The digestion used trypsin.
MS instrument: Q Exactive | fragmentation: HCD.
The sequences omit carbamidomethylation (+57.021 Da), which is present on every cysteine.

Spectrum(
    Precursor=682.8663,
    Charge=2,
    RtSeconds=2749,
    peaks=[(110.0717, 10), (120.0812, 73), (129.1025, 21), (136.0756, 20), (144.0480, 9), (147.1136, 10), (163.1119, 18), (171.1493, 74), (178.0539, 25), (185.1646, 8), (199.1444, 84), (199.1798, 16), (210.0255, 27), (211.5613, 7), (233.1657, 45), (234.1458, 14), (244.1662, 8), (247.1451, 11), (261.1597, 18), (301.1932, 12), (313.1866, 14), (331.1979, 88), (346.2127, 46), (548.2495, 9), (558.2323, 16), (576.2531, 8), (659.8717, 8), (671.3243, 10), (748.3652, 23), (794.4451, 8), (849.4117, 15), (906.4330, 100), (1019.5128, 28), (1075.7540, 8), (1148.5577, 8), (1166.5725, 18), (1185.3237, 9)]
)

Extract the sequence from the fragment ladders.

The precursor m/z of 682.8663 at charge 2+ translates to a neutral mass of 1363.718 Da.

The y series goes from the C-terminus, and its starting value is water plus a proton (19.018):
y1 147.1136: +128.0958 = K
y2 234.1458: +87.0322 = S
y3 331.1979: +97.0521 = P
y? 748.3652: +417.1673 = a gap of unknown composition
y? 849.4117: +101.0465 = T
y? 906.4330: +57.0213 = G
y? 1019.5128: +113.0798 = L/I
y? 1166.5725: +147.0597 = F
What remains between the final y ion and the whole peptide (MH+)? 198.15 = maybe V + V

b ladder, read from the N-terminal end, beginning with a proton (1.007):
b2 199.1444: +198.1371 = maybe V + V
b3 346.2127: +147.0683 = F

These singly charged ions give only part of the sequence: {198.1371}FLGT{417.1673}PSK. L stands for leucine or isoleucine, which have the same mass.

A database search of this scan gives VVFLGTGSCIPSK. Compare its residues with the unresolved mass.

The gap of 198.1371 is VV, calculated 198.137.
The gap of 417.1673 is GSC(cam)I, calculated 417.168.
Total: 1363.717 Da calculated, 1363.718 Da from the precursor.

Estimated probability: 0.99
Interpreted peaks: 147.1136 -> y1 | 234.1458 -> y2 | 331.1979 -> y3 | 748.3652 -> y7 | 849.4117 -> y8 | 906.4330 -> y9 | 1019.5128 -> y10 | 1166.5725 -> y11 | 199.1444 -> b2 | 346.2127 -> b3 | 129.1025 -> y1-H2O | 313.1866 -> y3-H2O | 171.1493 -> a2 | 233.1657 -> internal FL-CO | 247.1451 -> internal VF | 261.1597 -> internal FL | 120.0812 -> F immonium